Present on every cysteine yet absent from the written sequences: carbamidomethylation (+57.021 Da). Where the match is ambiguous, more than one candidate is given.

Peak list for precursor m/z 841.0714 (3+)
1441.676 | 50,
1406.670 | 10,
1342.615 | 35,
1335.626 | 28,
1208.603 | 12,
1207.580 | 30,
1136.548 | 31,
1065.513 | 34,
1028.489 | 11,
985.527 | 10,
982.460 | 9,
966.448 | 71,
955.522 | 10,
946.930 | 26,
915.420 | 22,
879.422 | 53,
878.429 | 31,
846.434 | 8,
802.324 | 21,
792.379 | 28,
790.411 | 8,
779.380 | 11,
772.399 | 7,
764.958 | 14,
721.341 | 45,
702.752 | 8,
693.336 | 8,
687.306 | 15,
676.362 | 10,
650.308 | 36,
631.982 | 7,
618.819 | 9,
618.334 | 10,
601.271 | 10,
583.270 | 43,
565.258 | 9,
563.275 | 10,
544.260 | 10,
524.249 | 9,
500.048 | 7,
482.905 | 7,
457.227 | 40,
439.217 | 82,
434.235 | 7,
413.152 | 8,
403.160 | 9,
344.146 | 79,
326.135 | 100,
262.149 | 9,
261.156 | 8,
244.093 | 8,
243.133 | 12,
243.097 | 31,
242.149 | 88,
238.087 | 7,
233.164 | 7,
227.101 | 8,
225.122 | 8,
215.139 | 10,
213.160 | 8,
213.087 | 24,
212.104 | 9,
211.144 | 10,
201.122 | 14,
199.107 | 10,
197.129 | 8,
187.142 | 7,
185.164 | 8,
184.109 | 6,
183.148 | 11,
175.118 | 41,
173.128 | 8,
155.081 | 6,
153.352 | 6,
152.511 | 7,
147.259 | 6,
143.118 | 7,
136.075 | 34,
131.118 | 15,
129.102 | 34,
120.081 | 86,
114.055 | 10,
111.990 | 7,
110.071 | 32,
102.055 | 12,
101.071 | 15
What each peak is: y1 175.118, y4 434.235, y5 563.275, y6 650.308, y7 721.341, y8 792.379, y9 879.422, y10 966.448, y11 1065.513, y12 1136.548, y13 1207.580, y15 1335.626, y16 1406.670, b1 114.055, b2 243.097, b3 344.146, b4 457.227, b5 544.260, y11-18^2+ 524.249, b3-18 326.135, b4-18 439.217, b6-18 583.270, LS-28 internal 173.128, TL-28 internal 187.142, TL-18 internal 197.129, LS internal 201.122, TL internal 215.139, AAV internal 242.149, GDA internal 244.093, immonium E 102.055
Peptide: (+42.01)-AETLSGLGDASAAGAAAVSSAASETGTR, very strong, 99%
Modified residues: acetylation on the N-terminus
Molecular formula: C101H169N31O44
Calculated mass: 2520.1940 Da
Intensity explained: 55%
Bond coverage: 18 of 27
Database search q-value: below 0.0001
Order not fixed by the main ion series: G6-A12, G14-A15, T25-T27

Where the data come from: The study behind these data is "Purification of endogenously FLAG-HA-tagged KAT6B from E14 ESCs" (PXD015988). Taxonomy: Mus musculus. Sample details: strain: E14 embryonic stem cells; material: nuclear extract; genotype: endogenous N-terminal FLAG-HA-tagged Kat6b; treatment: FLAG affinity purification, bait KAT6B; extract: anti-FLAG pull-down eluate, in-gel trypsin digest. Enzyme: trypsin. Data were collected with HCD fragmentation on Orbitrap Fusion Lumos.